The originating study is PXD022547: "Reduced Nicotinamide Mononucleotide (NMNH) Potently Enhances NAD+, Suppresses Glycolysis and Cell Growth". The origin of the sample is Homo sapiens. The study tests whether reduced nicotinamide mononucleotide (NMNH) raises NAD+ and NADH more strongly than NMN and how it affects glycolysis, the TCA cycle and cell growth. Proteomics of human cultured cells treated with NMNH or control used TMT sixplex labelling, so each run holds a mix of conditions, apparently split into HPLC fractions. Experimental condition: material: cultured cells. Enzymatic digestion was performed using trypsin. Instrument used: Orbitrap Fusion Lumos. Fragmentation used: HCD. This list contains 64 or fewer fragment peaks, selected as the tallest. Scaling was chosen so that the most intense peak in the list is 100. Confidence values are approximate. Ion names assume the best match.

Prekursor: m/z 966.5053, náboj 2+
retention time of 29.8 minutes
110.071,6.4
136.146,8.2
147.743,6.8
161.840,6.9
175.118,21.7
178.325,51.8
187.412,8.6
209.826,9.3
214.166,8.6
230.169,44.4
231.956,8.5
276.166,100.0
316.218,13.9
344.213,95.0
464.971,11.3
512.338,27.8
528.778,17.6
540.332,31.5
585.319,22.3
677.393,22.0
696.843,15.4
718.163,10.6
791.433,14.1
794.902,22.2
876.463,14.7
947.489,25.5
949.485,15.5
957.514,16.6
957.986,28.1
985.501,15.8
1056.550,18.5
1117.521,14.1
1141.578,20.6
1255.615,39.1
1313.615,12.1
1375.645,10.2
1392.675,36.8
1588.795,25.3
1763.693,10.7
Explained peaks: 175.118 (y1) | 276.166 (y2) | 876.463 (y7) | 947.489 (y8) | 1141.578 (y10) | 1255.615 (y11) | 1392.675 (y12) | 696.843 (y12 2+) | 1588.795 (y14) | 794.902 (y14 2+) | 344.213 (b1) | 540.332 (b3) | 677.393 (b4) | 791.433 (b5) | 985.501 (b7) | 1056.550 (b8) | 528.778 (b8 2+) | 585.319 (b9 2+) | 1375.645 (y12-NH3) | 316.218 (a1) | 512.338 (a3) | 957.514 (a7) | 957.986 (parent-NH3 2+) | 110.071 (Imm-H) | 230.169 (intact tag)
Suggested sequence: (+229.16)-NPVHNGHALLMQDTR - 99%
Chemical formula: C79[13C]4H135N26[15N]O24S | Error: -2.0 ppm | Backbone bonds with an ion: 9 of 14 | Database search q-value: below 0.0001 | Organism: Homo sapiens | Residues whose order the peaks leave open: P2-V3, G6-H7, L10-D13